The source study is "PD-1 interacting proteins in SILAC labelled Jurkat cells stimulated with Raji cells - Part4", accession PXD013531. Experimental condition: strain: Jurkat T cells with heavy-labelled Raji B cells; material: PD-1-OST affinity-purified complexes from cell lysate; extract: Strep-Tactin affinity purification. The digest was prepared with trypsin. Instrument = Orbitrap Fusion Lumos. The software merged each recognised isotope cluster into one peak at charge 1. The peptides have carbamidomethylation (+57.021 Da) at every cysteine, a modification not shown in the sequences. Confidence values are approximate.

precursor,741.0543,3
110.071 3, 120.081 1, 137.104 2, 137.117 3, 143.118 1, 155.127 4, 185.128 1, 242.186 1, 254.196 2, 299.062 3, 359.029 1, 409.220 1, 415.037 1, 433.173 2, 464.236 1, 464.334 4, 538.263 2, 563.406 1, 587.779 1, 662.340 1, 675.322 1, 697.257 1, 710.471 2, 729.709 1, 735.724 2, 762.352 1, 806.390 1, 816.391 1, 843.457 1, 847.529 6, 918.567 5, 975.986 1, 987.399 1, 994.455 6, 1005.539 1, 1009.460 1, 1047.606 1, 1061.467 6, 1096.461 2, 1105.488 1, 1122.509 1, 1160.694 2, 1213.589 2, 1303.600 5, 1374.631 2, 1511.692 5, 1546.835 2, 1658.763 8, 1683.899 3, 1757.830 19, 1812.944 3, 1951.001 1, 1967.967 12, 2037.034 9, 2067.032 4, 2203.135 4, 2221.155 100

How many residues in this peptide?
Residue count: 20.

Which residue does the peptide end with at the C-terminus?
Lysine, K.

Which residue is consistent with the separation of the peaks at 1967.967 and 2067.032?
Peak-to-peak difference 99.065; matches valine (V), residue mass 99.068.

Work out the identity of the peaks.
- 155.13: y1 +K[Label:13C(6)15N(2)]
- 254.20: y2 +V
- 464.33: y4 +PL
- 563.41: y5 +V
- 710.47: y6 +F
- 847.53: y7 +H
- 918.57: y8 +A
- 1047.61: y9 +E
- 1160.69: y10 +L
- 1546.84: y14
- 1683.90: y15 +H
- 1812.94: y16 +E
- 2037.03: y18 +SH
- 185.13: b2 +AI
- 409.22: b4 +SH
- 538.26: b5 +E
- 675.32: b6 +H
- 762.35: b7 +S
- 1061.47: b10 +PSD
- 587.78: b11++ +L
- 1303.60: b12 +E
- 1374.63: b13 +A
- 1511.69: b14 +H
- 1658.76: b15 +F
- 1757.83: b16 +V
- 1967.97: b18 +PL
- 2067.03: b19 +V
- 137.12: y1-H2O
- 2221.16: precursor
- 110.07: Imm-H
- 120.08: Imm-F

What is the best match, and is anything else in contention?
AISHEHSPSDLEAHFVPLVK[Label:13C(6)15N(2)], 99%

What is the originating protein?
Serine/threonine-protein phosphatase 2A 65 kDa regulatory subunit A alpha isoform (PPP2R1A, P30153), residues 114 to 133.

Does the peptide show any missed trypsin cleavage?
None.

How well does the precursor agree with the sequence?
theoretical_mz=741.0546; error=-0.4 ppm.

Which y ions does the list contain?
y1, y2, y4, y5, y6, y7, y8, y9, y10, y14, y15, y16 and y18.